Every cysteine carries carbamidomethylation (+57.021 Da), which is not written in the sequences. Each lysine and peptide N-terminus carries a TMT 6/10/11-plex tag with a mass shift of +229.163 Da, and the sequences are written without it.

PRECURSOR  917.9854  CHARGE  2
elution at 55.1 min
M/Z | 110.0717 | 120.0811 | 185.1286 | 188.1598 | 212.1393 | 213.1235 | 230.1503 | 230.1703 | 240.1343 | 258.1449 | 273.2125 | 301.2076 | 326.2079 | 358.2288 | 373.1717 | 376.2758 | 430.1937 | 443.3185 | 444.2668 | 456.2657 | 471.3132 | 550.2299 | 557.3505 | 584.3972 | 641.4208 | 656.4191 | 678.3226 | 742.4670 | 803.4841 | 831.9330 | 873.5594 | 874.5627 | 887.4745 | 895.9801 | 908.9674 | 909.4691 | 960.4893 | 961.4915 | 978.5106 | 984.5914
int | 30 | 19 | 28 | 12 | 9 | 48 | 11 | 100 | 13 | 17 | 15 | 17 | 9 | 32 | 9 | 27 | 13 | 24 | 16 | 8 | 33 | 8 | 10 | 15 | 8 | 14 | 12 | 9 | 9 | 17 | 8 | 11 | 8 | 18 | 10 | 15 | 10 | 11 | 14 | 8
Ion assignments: b1 +A = 301.21, b2 +G = 358.23, b3 +L = 471.31, b4 +L = 584.40, b5 +G = 641.42, b6 +T = 742.47, b8 +LE = 984.59, a1 = 273.21, a3 = 443.32, precursor-H2O++ = 908.97, precursor-NH3++ = 909.47, cleaved tag = 230.17
Top hit: AGLLGTLEEM(ox)RDER (confident, 98%)
Molecular formula: C73[13C]4H132N21[15N]O27S; Theoretical neutral mass: 1833.9458 Da; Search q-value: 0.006; From protein: Myosin-3 (Myh3, P13541); Precursor neutral mass: 1833.956 Da; Order taken from the database: L7-E8, E9-R14

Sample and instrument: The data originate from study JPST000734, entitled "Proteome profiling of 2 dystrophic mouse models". The sample is from Mus musculus. Sample details: strain: C57BL/6 background; material: tibialis anterior muscle; health: mixed: healthy and Duchenne muscular dystrophy models; time: 80 weeks of age; multiplexed genotypes: wild type, mdx, mdx52 (3 mice each); fraction: IEF fraction 20. The protein sample was treated with trypsin for digestion. Fragmentation was carried out by HCD, with Q Exactive as the instrument.